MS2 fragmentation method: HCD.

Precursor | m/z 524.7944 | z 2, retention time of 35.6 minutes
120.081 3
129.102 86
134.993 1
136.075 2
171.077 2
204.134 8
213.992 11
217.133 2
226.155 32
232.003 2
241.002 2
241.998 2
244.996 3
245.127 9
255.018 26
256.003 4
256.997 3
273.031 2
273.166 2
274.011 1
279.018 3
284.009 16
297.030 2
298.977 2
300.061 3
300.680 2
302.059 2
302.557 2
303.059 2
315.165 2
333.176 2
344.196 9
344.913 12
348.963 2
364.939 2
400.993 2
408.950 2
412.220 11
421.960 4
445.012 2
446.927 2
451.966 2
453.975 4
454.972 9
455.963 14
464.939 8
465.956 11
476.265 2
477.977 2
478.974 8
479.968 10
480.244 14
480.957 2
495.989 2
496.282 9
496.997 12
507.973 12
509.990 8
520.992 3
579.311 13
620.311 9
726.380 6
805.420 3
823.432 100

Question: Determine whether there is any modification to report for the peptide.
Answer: No, nothing to report.

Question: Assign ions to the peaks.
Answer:
- y2+, 204.134
- y3+, 333.176
- y4+, 480.244
- y5+, 579.311
- y6+, 726.380
- y7+, 823.432
- y7++, 412.220
- y8++, 476.265
- b2+, 226.155
- y1-H2O+, 129.102
- y3-H2O+, 315.165
- y7-H2O+, 805.420
- int. PFV, 344.196
- immonium F, 120.081

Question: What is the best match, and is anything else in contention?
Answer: {"PKPFVFEGK": 0.99}

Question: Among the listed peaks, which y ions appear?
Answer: y2, y3, y4, y5, y6, y7 and y8.

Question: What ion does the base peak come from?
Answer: Ion y7+ is the peak at m/z 823.432: the last 7 residues (PFVFEGK), charge 1+.